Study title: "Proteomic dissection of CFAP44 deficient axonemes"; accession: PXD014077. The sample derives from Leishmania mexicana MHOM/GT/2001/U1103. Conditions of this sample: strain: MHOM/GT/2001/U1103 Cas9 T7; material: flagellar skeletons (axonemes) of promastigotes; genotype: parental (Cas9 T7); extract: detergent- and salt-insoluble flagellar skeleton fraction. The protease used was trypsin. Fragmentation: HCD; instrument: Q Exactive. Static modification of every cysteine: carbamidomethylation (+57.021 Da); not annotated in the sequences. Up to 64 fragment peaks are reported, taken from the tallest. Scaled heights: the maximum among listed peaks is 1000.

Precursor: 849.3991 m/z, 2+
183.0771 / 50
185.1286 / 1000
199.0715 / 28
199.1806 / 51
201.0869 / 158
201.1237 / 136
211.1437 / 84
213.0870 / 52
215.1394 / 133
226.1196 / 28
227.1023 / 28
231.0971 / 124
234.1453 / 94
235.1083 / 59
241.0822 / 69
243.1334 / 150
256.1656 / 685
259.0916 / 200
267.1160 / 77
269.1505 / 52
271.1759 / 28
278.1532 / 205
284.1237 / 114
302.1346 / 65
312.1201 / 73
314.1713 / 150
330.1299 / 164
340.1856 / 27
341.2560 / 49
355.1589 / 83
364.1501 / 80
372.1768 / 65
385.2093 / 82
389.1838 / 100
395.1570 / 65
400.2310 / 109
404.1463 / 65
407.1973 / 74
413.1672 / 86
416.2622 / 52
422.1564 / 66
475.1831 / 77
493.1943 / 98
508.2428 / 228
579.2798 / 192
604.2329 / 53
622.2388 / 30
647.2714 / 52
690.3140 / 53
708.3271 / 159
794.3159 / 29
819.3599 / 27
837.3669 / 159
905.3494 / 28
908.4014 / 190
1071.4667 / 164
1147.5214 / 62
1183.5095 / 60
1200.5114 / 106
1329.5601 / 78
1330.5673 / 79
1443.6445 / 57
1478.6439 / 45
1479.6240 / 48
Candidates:
- ALALEEYAEEATEMK (firm, 99%)
Mods: none; Molecular formula: C73H116N16O28S; Precursor error: -1.7 ppm; Share of listed intensity explained: 76%; Bond coverage: 12 of 14; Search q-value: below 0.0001; Source protein: Basal body component (LMXM_24_2180, E9AX64); Protein positions: 1019-1033; Measured neutral mass: 1696.784 Da; Order not shown by the fragments: A1-L2, M14-K15
Explained peaks: 183.0771: AE-H2O internal, 185.1286: b2, 201.0869: AE internal, 213.0870: TE-H2O internal, 215.1394: LE-CO internal, 231.0971: TE internal, 235.1083: YA internal, 241.0822: EE-H2O internal, 243.1334: LE internal, 256.1656: b3, 259.0916: EE internal, 278.1532: y2, 284.1237: EAT-H2O internal, 302.1346: EAT internal, 312.1201: AEE-H2O internal, 314.1713: ALE internal, 330.1299: AEE internal, 364.1501: EYA internal, 372.1768: LEE internal, 389.1838: y3-H2O, 404.1463: EEY-H2O internal, 407.1973: y3, 422.1564: EEY internal, 493.1943: EEYA internal, 508.2428: y4, 579.2798: y5, 690.3140: y6-H2O, 708.3271: y6, 819.3599: y7-H2O, 837.3669: y7, 908.4014: y8, 1071.4667: y9, 1200.5114: y10, 1329.5601: y11, 1330.5673: y11 13C